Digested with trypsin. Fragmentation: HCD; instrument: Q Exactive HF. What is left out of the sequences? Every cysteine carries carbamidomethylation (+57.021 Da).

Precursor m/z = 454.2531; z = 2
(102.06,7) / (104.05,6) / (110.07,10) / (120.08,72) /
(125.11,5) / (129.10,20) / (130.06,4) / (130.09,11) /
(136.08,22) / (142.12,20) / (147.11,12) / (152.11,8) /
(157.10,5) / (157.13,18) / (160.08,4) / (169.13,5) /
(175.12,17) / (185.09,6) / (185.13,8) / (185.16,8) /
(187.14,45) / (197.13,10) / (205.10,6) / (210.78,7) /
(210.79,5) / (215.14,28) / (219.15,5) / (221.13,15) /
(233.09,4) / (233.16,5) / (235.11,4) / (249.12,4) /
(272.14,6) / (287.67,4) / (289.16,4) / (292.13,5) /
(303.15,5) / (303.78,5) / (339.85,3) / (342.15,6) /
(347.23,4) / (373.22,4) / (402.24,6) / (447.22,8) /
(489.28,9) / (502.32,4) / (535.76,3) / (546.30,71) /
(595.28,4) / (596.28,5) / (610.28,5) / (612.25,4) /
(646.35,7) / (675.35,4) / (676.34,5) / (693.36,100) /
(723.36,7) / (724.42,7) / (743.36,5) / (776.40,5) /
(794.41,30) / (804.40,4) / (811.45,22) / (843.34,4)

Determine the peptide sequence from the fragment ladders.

The 2+ precursor ion, m/z 454.2531, has neutral mass 906.492 Da.

The y ions, taken from the C-terminus, build up from water plus a proton (19.018):
y1 175.12: +156.10 = R
y2 289.16: +114.04 = N
y3 402.24: +113.08 = L/I
y4 489.28: +87.04 = S
y5 546.30: +57.02 = G
y6 693.36: +147.06 = F
y7 794.41: +101.05 = T
Spacing between the final y ion and MH+: 113.09 = L/I

The match is LTFGSINR (calculated mass 906.492 Da). Caveat: nothing in these steps tells L from I.

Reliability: 0.99
Ion assignments: 120.08 (F immonium) | 175.12 (y1) | 187.14 (a2) | 197.13 (b2-18) | 205.10 (FG internal) | 215.14 (b2) | 221.13 (TF-28 internal) | 249.12 (TF internal) | 272.14 (y2-17) | 289.16 (y2) | 292.13 (FGS internal) | 402.24 (y3) | 489.28 (y4) | 546.30 (y5) | 675.35 (y6-18) | 676.34 (y6-17) | 693.36 (y6) | 776.40 (y7-18) | 794.41 (y7)